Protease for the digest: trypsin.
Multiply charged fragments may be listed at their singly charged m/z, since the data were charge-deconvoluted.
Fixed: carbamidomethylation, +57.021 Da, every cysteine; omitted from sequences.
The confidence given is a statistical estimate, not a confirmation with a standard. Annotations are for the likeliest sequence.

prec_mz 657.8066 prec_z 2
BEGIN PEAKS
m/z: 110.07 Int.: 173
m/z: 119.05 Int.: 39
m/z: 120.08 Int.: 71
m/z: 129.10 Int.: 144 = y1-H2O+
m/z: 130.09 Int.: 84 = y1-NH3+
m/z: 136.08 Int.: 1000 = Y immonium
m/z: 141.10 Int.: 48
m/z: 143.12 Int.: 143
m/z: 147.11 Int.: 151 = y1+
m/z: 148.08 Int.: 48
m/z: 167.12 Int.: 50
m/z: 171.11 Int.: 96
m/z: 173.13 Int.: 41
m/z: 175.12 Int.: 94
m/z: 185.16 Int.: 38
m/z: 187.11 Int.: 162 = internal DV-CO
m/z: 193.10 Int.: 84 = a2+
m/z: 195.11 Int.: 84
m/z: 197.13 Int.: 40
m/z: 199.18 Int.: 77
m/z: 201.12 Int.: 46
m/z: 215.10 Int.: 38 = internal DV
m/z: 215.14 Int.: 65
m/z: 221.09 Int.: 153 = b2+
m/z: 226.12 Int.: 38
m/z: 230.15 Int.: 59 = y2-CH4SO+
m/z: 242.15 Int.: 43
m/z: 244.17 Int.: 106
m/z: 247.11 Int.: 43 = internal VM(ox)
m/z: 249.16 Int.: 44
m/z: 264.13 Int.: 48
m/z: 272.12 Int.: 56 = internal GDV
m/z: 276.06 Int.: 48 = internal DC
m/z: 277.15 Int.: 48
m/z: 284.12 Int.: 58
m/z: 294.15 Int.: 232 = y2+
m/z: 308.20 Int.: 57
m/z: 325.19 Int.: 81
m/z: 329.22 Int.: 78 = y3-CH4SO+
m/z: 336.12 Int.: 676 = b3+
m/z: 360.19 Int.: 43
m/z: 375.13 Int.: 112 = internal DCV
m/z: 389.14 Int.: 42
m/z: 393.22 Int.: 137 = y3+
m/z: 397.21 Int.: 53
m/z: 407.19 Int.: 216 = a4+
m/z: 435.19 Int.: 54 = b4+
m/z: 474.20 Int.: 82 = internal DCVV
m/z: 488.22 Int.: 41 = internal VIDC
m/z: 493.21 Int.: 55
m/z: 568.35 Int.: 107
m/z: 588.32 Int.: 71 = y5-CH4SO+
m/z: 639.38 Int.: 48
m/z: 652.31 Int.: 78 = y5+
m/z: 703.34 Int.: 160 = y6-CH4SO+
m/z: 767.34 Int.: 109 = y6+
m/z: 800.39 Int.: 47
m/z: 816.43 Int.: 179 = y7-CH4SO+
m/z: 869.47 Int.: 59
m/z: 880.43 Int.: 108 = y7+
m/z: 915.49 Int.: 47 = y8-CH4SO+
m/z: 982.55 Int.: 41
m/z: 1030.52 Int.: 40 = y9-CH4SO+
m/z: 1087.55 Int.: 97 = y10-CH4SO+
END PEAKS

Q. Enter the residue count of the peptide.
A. It contains 11 residues.

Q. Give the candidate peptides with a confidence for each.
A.
#1 YGDVIDCVVM(ox)K (0.99)

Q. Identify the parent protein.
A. Heterogeneous nuclear ribonucleoprotein 27C isoform X1 (LOC118273972, A0A9R0EB21, Spodoptera frugiperda), residues 36 to 46; the same sequence is also encoded elsewhere (other genes: 2).

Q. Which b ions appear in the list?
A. b2, b3 and b4.

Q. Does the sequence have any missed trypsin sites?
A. Count: 0.